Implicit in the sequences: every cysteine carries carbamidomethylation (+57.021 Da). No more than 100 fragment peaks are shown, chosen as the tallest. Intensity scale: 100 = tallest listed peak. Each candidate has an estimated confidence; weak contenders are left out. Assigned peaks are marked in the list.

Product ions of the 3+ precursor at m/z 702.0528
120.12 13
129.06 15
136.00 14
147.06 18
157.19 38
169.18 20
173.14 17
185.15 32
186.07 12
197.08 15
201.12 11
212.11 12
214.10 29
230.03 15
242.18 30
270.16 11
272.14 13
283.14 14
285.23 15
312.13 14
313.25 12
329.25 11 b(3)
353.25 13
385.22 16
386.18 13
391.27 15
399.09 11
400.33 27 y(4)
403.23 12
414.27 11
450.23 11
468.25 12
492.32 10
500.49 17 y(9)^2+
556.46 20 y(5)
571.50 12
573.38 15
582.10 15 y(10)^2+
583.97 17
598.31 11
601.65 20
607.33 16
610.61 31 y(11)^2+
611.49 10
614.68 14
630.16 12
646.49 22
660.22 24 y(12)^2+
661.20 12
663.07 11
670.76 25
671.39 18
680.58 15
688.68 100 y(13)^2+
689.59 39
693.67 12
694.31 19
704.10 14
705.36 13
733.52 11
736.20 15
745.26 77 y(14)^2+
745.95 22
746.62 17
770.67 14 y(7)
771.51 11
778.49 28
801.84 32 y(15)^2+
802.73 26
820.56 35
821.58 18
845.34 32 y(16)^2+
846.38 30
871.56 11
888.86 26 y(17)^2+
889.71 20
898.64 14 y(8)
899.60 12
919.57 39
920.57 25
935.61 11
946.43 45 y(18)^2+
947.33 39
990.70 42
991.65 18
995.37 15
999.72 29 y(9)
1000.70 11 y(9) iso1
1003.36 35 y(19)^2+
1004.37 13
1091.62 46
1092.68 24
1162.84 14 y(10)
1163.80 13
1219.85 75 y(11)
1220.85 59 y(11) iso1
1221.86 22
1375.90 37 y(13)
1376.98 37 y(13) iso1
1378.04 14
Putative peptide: VNN[+0.9840]SSLIGVGYTQTLRPGVK 0.75 / VNNSSLIGVGYTQ[+0.9840]TLRPGVK 0.10
Localization is not certain.
Precursor neutral mass: 2103.137 Da

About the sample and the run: Proteins were proteolysed with trypsin. What were the spectra measured on? Orbitrap Eclipse. Fragments were measured at unit resolution, so match them within 0.5 m/z.